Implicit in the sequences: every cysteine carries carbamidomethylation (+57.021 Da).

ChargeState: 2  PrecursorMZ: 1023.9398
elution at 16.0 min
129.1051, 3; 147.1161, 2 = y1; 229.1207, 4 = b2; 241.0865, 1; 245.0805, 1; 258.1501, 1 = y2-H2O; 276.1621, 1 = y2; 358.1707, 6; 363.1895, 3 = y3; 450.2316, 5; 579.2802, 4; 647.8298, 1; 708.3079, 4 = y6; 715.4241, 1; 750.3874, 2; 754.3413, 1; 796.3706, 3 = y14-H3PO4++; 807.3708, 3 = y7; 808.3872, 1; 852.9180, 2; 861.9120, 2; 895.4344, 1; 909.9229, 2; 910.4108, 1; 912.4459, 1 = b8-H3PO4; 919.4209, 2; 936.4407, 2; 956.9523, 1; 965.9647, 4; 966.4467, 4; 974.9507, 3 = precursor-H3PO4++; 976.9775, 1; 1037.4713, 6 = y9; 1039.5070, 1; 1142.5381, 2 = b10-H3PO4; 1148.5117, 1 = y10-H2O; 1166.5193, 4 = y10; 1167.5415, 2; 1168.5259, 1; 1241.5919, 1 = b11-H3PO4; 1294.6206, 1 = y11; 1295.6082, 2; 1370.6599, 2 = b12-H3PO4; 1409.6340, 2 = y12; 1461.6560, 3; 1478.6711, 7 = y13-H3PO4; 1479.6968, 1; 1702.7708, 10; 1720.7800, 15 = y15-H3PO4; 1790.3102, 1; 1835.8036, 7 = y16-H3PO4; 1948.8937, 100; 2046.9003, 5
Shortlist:
1. IDEIS(+79.97)DKETEVEESSEK [very strong]
Molecular formula: C80H132N19O41P; Calculated mass: 2045.8566 Da; Error: +4.1 ppm; Bonds covered: 10 of 16; Species: Mus musculus; Measured neutral mass: 2045.865 Da; Stretches of unproven order: I1-D2, E3-S5, T9-E10, E12-S14

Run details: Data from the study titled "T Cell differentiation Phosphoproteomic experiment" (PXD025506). The origin of the sample is Mus musculus. Recorded for this sample: strain: D10.G4.1 T cell line; material: CD4+ T cells; time: 10 min; medium: RPMI 1640 with 10% fetal bovine serum and IL-2; extract: Fe-NTA phosphopeptide enrichment of tryptic digest. enzyme=trypsin. Spectrometer: Q Exactive HF.